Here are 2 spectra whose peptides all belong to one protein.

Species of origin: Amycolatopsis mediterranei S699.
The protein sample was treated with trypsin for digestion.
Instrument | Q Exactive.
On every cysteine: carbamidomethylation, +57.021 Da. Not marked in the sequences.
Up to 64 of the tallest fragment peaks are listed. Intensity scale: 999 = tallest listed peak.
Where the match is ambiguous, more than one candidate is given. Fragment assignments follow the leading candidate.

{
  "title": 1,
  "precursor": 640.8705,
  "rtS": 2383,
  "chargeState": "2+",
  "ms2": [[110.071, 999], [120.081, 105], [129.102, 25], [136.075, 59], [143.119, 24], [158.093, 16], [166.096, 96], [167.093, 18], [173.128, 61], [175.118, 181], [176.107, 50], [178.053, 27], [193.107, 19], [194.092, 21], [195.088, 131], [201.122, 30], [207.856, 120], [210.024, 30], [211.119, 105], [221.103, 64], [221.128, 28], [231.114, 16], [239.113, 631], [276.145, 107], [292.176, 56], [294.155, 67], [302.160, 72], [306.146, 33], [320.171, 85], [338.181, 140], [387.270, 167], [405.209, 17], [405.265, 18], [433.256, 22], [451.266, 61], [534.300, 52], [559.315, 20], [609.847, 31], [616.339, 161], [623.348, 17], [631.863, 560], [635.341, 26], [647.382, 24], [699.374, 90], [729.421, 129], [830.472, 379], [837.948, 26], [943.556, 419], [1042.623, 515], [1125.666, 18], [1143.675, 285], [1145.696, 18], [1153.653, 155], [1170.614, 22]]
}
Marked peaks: [(175.118, "y1"), (387.270, "y3"), (559.315, "y5"), (616.339, "y6"), (729.421, "y7"), (830.472, "y8"), (943.556, "y9"), (1042.623, "y10"), (1143.675, "y11"), (239.113, "b2"), (338.181, "b3"), (451.266, "b4"), (158.093, "y1-NH3"), (1125.666, "y11-H2O"), (221.103, "b2-H2O"), (320.171, "b3-H2O"), (433.256, "b4-H2O"), (534.300, "b5-H2O"), (647.382, "b6-H2O"), (211.119, "a2"), (631.863, "prec-H2O^2"), (173.128, "int(TV-CO)"), (201.122, "int(TV)"), (110.071, "imm H")]
Candidate peptides: {"HTVITLGGDLVR": 0.99}

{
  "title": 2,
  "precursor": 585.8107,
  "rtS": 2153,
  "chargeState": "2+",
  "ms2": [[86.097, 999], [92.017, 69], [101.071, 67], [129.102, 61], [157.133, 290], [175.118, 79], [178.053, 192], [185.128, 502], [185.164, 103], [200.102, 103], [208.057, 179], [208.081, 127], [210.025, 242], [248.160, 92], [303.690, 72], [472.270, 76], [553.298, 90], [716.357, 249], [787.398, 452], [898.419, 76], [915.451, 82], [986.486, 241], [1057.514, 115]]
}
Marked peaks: [(248.160, "y2"), (553.298, "y5"), (716.357, "y6"), (787.398, "y7"), (915.451, "y8"), (986.486, "y9"), (1057.514, "y10"), (185.128, "b2"), (129.102, "y1-H2O"), (898.419, "y8-NH3"), (157.133, "a2"), (200.102, "int(AQ)"), (86.097, "imm L/I"), (101.071, "imm Q")]
Candidate peptides: {"IAAQAYSAFTK": 0.99}

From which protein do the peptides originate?
Fe-S cluster assembly protein SufD (RAM_14385, A0A9R0NVL4).

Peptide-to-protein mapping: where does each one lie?
IAAQAYSAFTK (99-109), HTVITLGGDLVR (208-219).

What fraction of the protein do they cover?
23 of its 390 residues (6%).